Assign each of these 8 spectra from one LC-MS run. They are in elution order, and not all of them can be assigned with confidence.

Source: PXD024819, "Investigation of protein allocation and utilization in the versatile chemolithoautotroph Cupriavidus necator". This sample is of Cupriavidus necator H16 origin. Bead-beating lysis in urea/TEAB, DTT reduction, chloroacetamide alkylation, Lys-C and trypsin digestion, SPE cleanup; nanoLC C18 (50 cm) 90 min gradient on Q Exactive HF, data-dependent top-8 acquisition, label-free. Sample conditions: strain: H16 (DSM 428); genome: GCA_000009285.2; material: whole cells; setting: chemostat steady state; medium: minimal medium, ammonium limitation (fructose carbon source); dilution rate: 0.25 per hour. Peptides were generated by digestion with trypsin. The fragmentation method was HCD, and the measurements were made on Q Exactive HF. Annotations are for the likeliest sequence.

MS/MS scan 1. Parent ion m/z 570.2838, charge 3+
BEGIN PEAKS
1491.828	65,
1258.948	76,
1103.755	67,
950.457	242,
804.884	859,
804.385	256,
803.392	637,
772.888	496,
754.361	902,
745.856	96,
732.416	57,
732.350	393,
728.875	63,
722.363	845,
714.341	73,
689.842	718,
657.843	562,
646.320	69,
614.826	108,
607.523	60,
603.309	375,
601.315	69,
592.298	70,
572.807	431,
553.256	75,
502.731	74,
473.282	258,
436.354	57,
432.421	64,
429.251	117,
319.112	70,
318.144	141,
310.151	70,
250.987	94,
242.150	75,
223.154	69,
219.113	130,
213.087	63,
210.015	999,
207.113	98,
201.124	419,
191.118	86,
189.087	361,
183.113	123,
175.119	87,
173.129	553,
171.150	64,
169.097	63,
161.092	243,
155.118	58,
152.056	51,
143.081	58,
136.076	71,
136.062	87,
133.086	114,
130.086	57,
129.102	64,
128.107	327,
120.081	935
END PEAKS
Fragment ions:
y1+: 175.119
y4+: 473.282
y7++: 429.251
y10++: 572.807
y11++: 646.320
y12++: 689.842
y13++: 754.361
y14++: 804.884
b2+: 201.124
y12-CH4SO++: 657.843
y13-CH4SO++: 722.363
y13-NH3++: 745.856
y14-CH4SO++: 772.888
b2-H2O+: 183.113
a2+: 173.129
Best hit: VTESM(+15.99)SAELRDQGIR via the M+1 peak
Assignment confidence: firm, 99%
Runners-up: none in contention
Explained intensity: 47%; Observed mass: 1707.830 Da (M+1 peak); Order not shown by the fragments: S6-E8, L9-D11, Q12-I14

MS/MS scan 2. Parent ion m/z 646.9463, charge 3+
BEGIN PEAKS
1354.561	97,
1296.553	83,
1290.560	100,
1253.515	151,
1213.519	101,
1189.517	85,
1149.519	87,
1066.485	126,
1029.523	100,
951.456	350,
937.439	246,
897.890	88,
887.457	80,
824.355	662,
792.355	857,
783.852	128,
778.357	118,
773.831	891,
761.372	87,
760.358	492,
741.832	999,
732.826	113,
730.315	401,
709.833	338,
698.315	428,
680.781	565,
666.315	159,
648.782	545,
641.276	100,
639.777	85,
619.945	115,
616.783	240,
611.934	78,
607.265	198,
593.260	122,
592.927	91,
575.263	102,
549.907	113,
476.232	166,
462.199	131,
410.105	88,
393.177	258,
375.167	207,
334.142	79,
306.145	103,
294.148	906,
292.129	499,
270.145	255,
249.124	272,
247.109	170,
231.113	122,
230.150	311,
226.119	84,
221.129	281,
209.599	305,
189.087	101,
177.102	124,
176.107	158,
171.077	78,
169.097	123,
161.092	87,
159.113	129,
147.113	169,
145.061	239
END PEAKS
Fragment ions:
y1+: 147.113
y2+: 294.148
y8+: 951.456
y8++: 476.232
y9+: 1066.485
y11++: 680.781
y12++: 730.315
y13++: 773.831
y14++: 824.355
y14+++: 549.907
y15++: 897.890
b2+: 145.061
b3+: 292.129
b4+: 393.177
y2-CH4SO+: 230.150
y8-CH4SO+: 887.457
y11-CH4SO+: 1296.553
y11-CH4SO++: 648.782
y12-CH4SO++: 698.315
y13-CH4SO++: 741.832
y14-CH4SO++: 792.355
b4-H2O+: 375.167
b5-H2O+: 462.199
parent-NH3+++: 641.276
internal-GFT: 306.145
internal-MM(+31.99)D: 410.105
Best hit: SGFTSVMM(+31.99)DGSLREDM(+15.99)K
Assignment confidence: tentative, 55%
Runners-up: SGFTSVM(+31.99)MDGSLREDM(+15.99)K, speculative, 35%
The site of the modification is ambiguous.
Observed mass: 1937.817 Da

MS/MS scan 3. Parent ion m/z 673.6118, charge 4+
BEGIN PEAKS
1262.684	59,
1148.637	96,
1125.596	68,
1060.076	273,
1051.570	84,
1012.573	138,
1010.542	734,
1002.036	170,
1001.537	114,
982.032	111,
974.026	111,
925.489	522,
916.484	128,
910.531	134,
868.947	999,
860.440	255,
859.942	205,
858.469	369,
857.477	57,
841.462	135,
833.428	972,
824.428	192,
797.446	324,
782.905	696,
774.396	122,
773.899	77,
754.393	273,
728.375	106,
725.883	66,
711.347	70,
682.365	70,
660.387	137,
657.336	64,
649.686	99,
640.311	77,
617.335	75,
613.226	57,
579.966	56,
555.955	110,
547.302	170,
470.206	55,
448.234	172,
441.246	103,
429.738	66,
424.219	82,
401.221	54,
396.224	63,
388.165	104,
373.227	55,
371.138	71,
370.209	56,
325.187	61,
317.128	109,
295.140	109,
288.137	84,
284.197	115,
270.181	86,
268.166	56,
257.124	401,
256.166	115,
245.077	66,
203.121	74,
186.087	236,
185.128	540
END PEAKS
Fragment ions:
y4+: 448.234
y5+: 547.302
y6+: 660.387
y7+: 797.446
y8+: 910.531
y10+: 1148.637
y11+: 1262.684
y12++: 682.365
y13++: 725.883
y14++: 754.393
y15++: 782.905
y16++: 833.428
y16+++: 555.955
y17++: 868.947
y18++: 925.489
y18+++: 617.335
y19++: 982.032
y20++: 1010.542
y21++: 1060.076
y22++: 1125.596
b2+: 185.128
b3+: 256.166
b4+: 370.209
b5+: 441.246
b8+: 728.375
b9+: 841.462
y15-H2O++: 773.899
y15-NH3++: 774.396
y17-H2O++: 859.942
y17-NH3++: 860.440
y18-H2O++: 916.484
y20-H2O++: 1001.537
y20-NH3++: 1002.036
y21-NH3++: 1051.570
b5-NH3+: 424.219
b8-NH3+: 711.347
b9-NH3+: 824.428
internal-AN: 186.087
internal-ANA: 257.124
internal-VGL: 270.181
internal-GLL: 284.197
internal-MVG: 288.137
internal-NAM: 317.128
internal-ANAM: 388.165
internal-MVGL: 401.221
Best hit: AIANAMVGLLATGGSTNHTIHLVAMAR via the M+1 peak
Assignment confidence: firm, 99%
Runners-up: none in contention
Explained intensity: 85%; Observed mass: 2690.418 Da (M+1 peak); Order not shown by the fragments: A1-I2, H18-T19, A24-R27

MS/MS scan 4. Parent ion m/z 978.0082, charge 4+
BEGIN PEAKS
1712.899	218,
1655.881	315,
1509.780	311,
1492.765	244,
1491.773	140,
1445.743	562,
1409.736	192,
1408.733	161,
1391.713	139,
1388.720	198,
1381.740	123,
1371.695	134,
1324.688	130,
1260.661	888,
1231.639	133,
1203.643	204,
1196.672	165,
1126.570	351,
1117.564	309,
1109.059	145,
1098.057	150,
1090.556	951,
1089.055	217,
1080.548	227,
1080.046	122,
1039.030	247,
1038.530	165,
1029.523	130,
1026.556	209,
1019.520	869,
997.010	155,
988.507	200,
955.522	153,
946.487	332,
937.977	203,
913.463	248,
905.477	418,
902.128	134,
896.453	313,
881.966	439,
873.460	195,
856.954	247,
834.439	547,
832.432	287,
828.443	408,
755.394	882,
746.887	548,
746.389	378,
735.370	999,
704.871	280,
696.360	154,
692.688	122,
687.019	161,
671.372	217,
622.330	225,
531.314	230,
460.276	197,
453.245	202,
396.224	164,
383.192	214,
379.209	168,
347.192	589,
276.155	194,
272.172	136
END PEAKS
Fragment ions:
y2+: 276.155
y3+: 347.192
y4+: 460.276
y5+: 531.314
y7+: 735.370
y8+: 834.439
y9+: 905.477
y9++: 453.245
y10+: 1019.520
y11+: 1090.556
y12+: 1203.643
y13+: 1260.661
y14+: 1388.720
y15+: 1445.743
y17+: 1655.881
y17++: 828.443
y18+: 1712.899
y18++: 856.954
b3+: 379.209
b6+: 622.330
b9+: 913.463
b14+: 1408.733
b14++: 704.871
b15+: 1509.780
b15++: 755.394
b17++: 832.432
b18++: 881.966
b19++: 946.487
b20++: 997.010
b22++: 1098.057
b23++: 1126.570
b25++: 1231.639
b28+++: 902.128
y7-CH4SO+: 671.372
y10-CH4SO+: 955.522
y11-CH4SO+: 1026.556
y14-NH3+: 1371.695
y15-CH4SO+: 1381.740
b14-NH3+: 1391.713
b14-NH3++: 696.360
b15-H2O+: 1491.773
b15-NH3+: 1492.765
b15-H2O++: 746.389
b15-NH3++: 746.887
b18-NH3++: 873.460
b19-NH3++: 937.977
b21-H2O++: 1038.530
b21-NH3++: 1039.030
b22-H2O++: 1089.055
b23-H2O++: 1117.564
internal-PGVE: 383.192
internal-PLGQ: 396.224
b14+ isotope: 1409.736
Best hit: QLHAATPGHPELGVTPGVETTTGPLGQGLANAVGM(+15.99)ALAEK via the M+2 peak
Assignment confidence: firm, 99%
Runners-up: none in contention
Explained intensity: 90%; Observed mass: 3908.004 Da (M+2 peak); Order not shown by the fragments: Q1-H3, A4-T6, P7-H9, P10-V14, P16-G17, P24-L25, G34-M35, E39-K40

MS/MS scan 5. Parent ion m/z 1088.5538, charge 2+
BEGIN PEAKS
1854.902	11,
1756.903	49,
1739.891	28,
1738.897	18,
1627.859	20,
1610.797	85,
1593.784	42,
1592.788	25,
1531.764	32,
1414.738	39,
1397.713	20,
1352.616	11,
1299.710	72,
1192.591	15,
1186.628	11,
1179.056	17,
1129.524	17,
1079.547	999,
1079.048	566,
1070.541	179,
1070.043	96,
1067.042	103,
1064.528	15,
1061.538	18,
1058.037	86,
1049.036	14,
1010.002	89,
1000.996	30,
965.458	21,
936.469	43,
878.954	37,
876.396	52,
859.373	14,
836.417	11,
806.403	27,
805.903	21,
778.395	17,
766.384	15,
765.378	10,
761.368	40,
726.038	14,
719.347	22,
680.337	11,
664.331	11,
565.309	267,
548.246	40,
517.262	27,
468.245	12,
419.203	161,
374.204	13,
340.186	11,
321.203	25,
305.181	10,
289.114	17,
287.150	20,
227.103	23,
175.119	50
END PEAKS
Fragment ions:
y1+: 175.119
y4+: 565.309
y5+: 680.337
y9+: 1186.628
y10+: 1299.710
y11+: 1414.738
y13+: 1627.859
y14+: 1756.903
y14++: 878.954
y15++: 936.469
b3+: 419.203
b4+: 548.246
b6+: 761.368
b7+: 876.396
b13+: 1610.797
b13++: 805.903
b16++: 1000.996
y11-NH3+: 1397.713
y14-H2O+: 1738.897
y14-NH3+: 1739.891
y15-NH3+: 1854.902
b2-NH3+: 287.150
b7-NH3+: 859.373
b13-H2O+: 1592.788
parent-H2O++: 1079.048
parent-NH3++: 1079.547
b13++ isotope: 806.403
b13-H2O+ isotope: 1593.784
Best hit: FRDEGRDILFFVDNIYR via the M+1 peak
Assignment confidence: firm, 99%
Runners-up: none in contention
Explained intensity: 75%; Observed mass: 2175.093 Da (M+1 peak); Order not shown by the fragments: F1-R2, G5-R6, L9-V12, N14-Y16

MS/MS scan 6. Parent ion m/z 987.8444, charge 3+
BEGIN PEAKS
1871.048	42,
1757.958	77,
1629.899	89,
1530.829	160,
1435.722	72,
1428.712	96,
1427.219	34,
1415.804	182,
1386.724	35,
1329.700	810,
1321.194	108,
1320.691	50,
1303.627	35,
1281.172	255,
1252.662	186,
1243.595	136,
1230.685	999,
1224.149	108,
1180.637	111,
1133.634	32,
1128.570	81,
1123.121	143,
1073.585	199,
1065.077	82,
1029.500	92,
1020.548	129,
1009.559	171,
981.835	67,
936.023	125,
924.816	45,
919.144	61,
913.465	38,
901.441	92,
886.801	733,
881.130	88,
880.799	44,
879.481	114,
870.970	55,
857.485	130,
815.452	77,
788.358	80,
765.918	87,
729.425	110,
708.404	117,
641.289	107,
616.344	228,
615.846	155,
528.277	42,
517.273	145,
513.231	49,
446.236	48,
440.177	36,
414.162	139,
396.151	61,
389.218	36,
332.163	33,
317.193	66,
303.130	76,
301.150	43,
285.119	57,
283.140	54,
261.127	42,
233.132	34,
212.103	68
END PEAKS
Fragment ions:
y3+: 317.193
y4+: 446.236
y5+: 517.273
y6+: 616.344
y7+: 729.425
y8+: 857.485
y9+: 1020.548
y10+: 1133.634
y11+: 1230.685
y11++: 615.846
y13+: 1415.804
y13++: 708.404
y14+: 1530.829
y14++: 765.918
y15+: 1629.899
y15++: 815.452
y16+: 1757.958
y16++: 879.481
y17+: 1871.048
y17++: 936.023
y18++: 1009.559
y19++: 1073.585
y20++: 1123.121
y21++: 1180.637
y22++: 1224.149
y23++: 1252.662
y24++: 1281.172
y25++: 1329.700
y25+++: 886.801
y26++: 1386.724
y26+++: 924.816
b3+: 303.130
y16-NH3++: 870.970
y19-NH3++: 1065.077
y25-H2O++: 1320.691
y25-NH3++: 1321.194
b3-H2O+: 285.119
b5-NH3+: 440.177
parent-NH3+++: 981.835
internal-NP: 212.103
internal-DGK: 301.150
internal-QFL: 389.218
internal-PGGSD: 414.162
internal-PGGSDV: 513.231
Best hit: TSNPGGSDVQFLQVDGKPLYQLVAEAAR via the M+1 peak
Assignment confidence: firm, 99%
Runners-up: none in contention
Explained intensity: 84%; Observed mass: 2960.511 Da (M+1 peak); Order not shown by the fragments: T1-S2, G16-K17, A26-R28

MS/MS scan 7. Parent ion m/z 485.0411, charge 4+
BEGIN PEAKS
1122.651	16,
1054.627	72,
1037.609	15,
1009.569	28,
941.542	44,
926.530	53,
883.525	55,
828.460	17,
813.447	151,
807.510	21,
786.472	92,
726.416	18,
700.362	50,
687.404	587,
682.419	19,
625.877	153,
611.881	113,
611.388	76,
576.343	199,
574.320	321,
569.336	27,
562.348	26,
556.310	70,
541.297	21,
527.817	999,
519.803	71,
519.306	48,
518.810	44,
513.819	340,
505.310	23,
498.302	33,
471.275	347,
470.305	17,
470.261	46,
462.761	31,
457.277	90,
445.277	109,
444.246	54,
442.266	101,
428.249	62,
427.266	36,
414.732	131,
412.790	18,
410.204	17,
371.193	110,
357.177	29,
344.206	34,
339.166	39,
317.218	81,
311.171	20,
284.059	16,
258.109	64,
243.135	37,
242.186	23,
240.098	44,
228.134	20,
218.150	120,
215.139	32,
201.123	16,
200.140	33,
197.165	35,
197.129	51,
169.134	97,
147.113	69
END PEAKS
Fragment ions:
y1+: 147.113
y2+: 218.150
y3+: 317.218
y4+: 445.277
y5+: 574.320
y6+: 687.404
y6++: 344.206
y7+: 786.472
y8+: 883.525
y8++: 442.266
b2+: 242.186
b4+: 444.246
b7+: 828.460
b7++: 414.732
b8+: 941.542
b8++: 471.275
b9+: 1054.627
b9++: 527.817
b10++: 576.343
b11++: 625.877
b12++: 682.419
y2-H2O+: 200.140
y2-NH3+: 201.123
y4-H2O+: 427.266
y4-NH3+: 428.249
y5-H2O+: 556.310
b8-NH3++: 462.761
b9-NH3+: 1037.609
b9-H2O++: 518.810
b9-NH3++: 519.306
internal-PV-CO: 169.134
internal-PV: 197.129
internal-LE-CO: 215.139
internal-QV: 228.134
internal-EQ-H2O: 240.098
internal-LE: 243.135
internal-EQ: 258.109
internal-EQV-H2O: 339.166
internal-EQV: 357.177
internal-LEQ: 371.193
internal-VLEQ: 470.261
internal-IRDL: 498.302
Best hit: KISN(+0.98)IRDLLPVLEQVAK
Assignment confidence: firm, 98%
Runners-up: none in contention
Precursor mass error: -0.2 ppm; Explained intensity: 79%; Observed mass: 1936.135 Da; Order not shown by the fragments: K1-I2, S3-N4, I5-D7

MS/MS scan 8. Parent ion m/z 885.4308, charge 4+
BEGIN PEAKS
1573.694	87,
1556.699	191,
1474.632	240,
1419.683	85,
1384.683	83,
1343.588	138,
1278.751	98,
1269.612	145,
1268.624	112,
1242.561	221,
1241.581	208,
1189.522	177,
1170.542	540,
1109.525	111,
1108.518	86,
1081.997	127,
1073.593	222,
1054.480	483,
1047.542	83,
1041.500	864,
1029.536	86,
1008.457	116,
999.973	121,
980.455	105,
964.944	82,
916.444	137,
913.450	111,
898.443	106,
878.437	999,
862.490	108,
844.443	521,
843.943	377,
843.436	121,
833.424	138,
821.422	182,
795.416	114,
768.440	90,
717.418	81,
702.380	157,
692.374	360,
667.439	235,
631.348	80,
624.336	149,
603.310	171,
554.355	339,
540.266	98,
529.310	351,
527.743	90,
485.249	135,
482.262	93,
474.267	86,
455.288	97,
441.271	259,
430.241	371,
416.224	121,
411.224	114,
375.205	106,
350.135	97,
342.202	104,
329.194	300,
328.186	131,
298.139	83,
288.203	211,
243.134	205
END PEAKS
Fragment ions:
y3+: 329.194
y4+: 430.241
y5+: 529.310
y6+: 692.374
y7+: 821.422
y8+: 878.437
y9+: 1041.500
y10+: 1170.542
y11+: 1241.581
y14+: 1556.699
b4+: 441.271
b5+: 554.355
b6+: 667.439
b10+: 1073.593
y18-H2O++: 1008.457
internal-IVD: 328.186
internal-DLI: 342.202
internal-YEG: 350.135
Best hit: LIVDLIYEGGIAN(+0.98)MNYSISNNAEYGEYVTGPR via the M+2 peak
Assignment confidence: tentative, 40%
Runners-up: LIVDLIYEGGIANMN(+0.98)YSISNNAEYGEYVTGPR via the M+2 peak, speculative, 35%; LIVDLIYEGGIANMNYSISNNAEYGEYVTGPR via the M+3 peak, speculative, 5%
Either deamidation, or the instrument picked a heavier isotope.
Observed mass: 3537.694 Da (M+2 peak)